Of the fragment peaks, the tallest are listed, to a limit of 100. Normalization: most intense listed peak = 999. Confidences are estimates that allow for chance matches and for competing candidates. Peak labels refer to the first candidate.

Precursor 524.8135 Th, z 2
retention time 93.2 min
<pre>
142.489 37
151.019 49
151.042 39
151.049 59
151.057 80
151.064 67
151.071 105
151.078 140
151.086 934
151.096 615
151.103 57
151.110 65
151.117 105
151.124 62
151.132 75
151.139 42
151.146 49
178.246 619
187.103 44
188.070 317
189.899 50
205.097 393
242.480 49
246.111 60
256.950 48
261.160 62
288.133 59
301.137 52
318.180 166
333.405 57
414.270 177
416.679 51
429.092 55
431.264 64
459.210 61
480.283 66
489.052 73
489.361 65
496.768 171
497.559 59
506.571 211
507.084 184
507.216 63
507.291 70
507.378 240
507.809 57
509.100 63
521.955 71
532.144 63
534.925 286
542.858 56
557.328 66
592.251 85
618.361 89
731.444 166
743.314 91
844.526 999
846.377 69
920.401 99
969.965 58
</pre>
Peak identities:
mz,ion
205.097,y1
318.180,y2
431.264,y3
414.270,b4
618.361,b6
731.444,b7
844.526,b8
Candidate sequences:
1. KTALGFLLW, firm
Modified residues: none; Theoretical neutral mass: 1047.6117 Da; Share of listed intensity explained: 24%; Cleavages seen: 4 of 8; Protein: Multidrug resistance-associated protein 1 (ABCC1, P33527)

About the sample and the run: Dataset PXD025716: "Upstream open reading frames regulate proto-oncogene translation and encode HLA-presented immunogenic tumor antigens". Sample species: Homo sapiens. Recorded for this sample: material: CD34-enriched hematopoietic progenitor cells from mobilized blood; clinical group: benign (no hematological malignancy); extract: HLA class I peptides (W6/32 immunoaffinity); method: nano-LC-MS/MS, Orbitrap Fusion Lumos, CID, positive. The analysis was done without digesting the sample with a protease. Fragmentation by CID.